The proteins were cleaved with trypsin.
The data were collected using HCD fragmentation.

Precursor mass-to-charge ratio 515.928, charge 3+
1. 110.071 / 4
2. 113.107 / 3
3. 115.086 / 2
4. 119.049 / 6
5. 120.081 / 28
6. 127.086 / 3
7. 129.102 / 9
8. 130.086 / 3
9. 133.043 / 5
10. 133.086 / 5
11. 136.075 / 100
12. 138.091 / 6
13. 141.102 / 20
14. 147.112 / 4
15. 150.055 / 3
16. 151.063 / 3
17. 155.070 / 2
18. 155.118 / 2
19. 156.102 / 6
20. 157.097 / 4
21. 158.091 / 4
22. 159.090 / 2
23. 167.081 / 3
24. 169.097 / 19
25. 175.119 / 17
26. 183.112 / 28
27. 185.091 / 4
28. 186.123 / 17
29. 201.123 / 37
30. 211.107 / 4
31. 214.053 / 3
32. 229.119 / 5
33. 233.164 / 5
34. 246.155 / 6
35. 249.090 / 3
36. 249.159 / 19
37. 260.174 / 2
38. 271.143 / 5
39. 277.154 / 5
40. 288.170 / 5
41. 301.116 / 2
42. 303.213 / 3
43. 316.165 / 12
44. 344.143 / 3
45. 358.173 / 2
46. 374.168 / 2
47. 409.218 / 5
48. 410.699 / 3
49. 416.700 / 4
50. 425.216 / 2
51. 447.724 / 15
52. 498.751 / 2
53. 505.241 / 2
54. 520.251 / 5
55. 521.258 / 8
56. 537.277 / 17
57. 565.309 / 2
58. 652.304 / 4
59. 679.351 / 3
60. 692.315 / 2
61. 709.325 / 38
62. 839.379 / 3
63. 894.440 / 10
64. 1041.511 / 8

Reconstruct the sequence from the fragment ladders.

A precursor at m/z 515.928 with charge 3+ means a neutral mass of 1544.762 Da.

Reading the y ions from the C-terminus, with water plus a proton (19.018) as the start:
y1 175.119: +156.101 = R
y2 246.155: +71.036 = A
y3 409.218: +163.063 = Y
y4 537.277: +128.059 = Q
y5 652.304: +115.027 = D
y6 709.325: +57.021 = G
y7 894.440: +185.115 = K(+57.02)
y8 1041.511: +147.071 = F
What is left from the last y ion to MH+: 504.26 = an unread stretch

Reading, N- to C-terminus: (504.26 Da)FK(+57.02)GDQYAR (unresolved stretches are given as masses).

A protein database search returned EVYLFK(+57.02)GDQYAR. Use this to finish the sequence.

504.26 = EVYL (calculated 504.258)
The whole peptide comes to 1544.762 Da, against 1544.762 measured.

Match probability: 0.90
Assignments: 120.081 (imm F) | 136.075 (imm Y) | 158.091 (y1-NH3) | 175.119 (y1) | 201.123 (a2) | 211.107 (b2-H2O) | 229.119 (b2) | 246.155 (y2) | 249.159 (internal YL-CO) | 277.154 (internal YL) | 301.116 (internal GDQ) | 358.173 (internal K(+57.02)GD) | 374.168 (b3-H2O) | 409.218 (y3) | 447.724 (y7²⁺) | 505.241 (internal FK(+57.02)GD) | 520.251 (y4-NH3) | 521.258 (y8²⁺) | 537.277 (y4) | 652.304 (y5) | 709.325 (y6) | 894.440 (y7) | 1041.511 (y8)